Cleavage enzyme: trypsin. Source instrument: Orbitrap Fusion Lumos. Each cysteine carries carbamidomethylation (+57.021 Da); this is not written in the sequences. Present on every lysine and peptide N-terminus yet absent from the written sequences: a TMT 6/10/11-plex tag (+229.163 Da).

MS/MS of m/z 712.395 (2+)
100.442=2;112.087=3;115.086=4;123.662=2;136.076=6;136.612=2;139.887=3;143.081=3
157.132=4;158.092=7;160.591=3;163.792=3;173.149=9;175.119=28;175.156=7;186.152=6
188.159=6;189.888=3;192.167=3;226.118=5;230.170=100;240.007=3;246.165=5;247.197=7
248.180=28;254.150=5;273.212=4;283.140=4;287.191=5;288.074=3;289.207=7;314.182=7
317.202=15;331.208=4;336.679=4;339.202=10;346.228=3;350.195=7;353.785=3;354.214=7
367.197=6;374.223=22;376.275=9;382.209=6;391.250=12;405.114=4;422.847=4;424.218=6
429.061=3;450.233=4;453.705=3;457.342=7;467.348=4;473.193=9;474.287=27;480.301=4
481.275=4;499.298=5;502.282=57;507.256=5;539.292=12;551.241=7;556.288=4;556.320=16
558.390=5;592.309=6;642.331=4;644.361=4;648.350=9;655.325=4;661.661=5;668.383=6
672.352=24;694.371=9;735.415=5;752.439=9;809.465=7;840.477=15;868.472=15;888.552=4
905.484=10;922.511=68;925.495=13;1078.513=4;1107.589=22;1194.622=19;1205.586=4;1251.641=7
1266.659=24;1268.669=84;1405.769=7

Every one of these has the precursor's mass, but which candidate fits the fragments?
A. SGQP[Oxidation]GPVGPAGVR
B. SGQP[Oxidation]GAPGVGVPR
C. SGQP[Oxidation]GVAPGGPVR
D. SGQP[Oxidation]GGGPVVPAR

A, sequence SGQP[Oxidation]GPVGPAGVR. Matched b and y fragment ions: 14 for A, 9 for B, 9 for C and 9 for D.

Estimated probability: 0.90
Annotated peaks: whole tag = 230.170 | y10 = 922.511 | b3 = 502.282 | y1 = 175.119 | a3 = 474.287 | b5 = 672.352 | y12 = 1107.589 | b2 = 374.223 | y6 = 556.320 | b7 = 868.472 | a7 = 840.477 | b1 = 317.202 | b8 = 925.495 | y6-17 = 539.292 | y10-17 = 905.484 | y8 = 752.439 | a1 = 289.207 | y9 = 809.465 | y3-17 = 314.182 | y1-17 = 158.092 | int. P[Oxidation]GPV = 367.197 | int. P[Oxidation]GPVG = 424.218 | y8-17 = 735.415 | y5 = 499.298 | int. GPV = 254.150 | int. GPA = 226.118 | int. GPAG = 283.140 | b5-17 = 655.325 | a5 = 644.361 | y3 = 331.208 | a2 = 346.228 | immonium R-17 = 112.087